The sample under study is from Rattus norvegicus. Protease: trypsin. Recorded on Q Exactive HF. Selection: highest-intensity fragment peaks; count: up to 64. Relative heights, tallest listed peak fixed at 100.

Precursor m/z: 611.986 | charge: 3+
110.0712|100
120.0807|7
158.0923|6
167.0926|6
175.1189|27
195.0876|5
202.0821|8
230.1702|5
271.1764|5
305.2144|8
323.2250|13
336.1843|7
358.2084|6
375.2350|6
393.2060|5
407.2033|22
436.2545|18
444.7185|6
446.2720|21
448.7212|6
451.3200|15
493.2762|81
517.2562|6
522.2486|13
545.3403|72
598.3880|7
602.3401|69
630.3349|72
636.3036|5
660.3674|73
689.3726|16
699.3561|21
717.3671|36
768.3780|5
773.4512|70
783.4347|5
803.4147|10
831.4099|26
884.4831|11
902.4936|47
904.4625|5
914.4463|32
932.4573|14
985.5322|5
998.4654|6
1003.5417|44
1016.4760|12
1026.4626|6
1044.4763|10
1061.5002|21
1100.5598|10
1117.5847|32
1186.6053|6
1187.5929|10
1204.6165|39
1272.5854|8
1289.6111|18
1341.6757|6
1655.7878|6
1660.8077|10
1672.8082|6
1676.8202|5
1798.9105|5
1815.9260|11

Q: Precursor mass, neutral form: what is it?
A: The value is 1832.936 Da, the product of (m/z − 1.00728) and 3.

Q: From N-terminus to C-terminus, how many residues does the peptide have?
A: 14 residues long.

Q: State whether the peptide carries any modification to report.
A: Yes, the peptide bears a TMTpro tag on the N-terminus.

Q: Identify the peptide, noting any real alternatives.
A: (+304.21)-MGHSNTEIDVASLR
Probability: 99%

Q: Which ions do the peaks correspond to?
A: 175.1189 -> y1, 375.2350 -> y3, 446.2720 -> y4, 545.3403 -> y5, 660.3674 -> y6, 773.4512 -> y7, 902.4936 -> y8, 1003.5417 -> y9, 1117.5847 -> y10, 1204.6165 -> y11, 1341.6757 -> y12, 436.2545 -> b1, 493.2762 -> b2, 630.3349 -> b3, 717.3671 -> b4, 831.4099 -> b5, 932.4573 -> b6, 1061.5002 -> b7, 1289.6111 -> b9, 158.0923 -> y1-NH3, 271.1764 -> y2-NH3, 358.2084 -> y3-NH3, 884.4831 -> y8-H2O, 985.5322 -> y9-H2O, 1100.5598 -> y10-NH3, 1186.6053 -> y11-H2O, 1187.5929 -> y11-NH3, 699.3561 -> b4-H2O, 407.2033 -> b5-H2O(2+), 914.4463 -> b6-H2O, 1044.4763 -> b7-NH3, 522.2486 -> b7-H2O(2+), 1272.5854 -> b9-NH3, 636.3036 -> b9-H2O(2+), 602.3401 -> a3, 689.3726 -> a4, 803.4147 -> a5, 904.4625 -> a6, 167.0926 -> GH-CO internal, 195.0876 -> GH internal, 202.0821 -> SN internal, 110.0712 -> H immonium, 305.2144 -> cleaved tag

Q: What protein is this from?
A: Adenosylhomocysteinase-like 2 (Ahcyl2, A0A8I6ABA9), residues 516 to 529.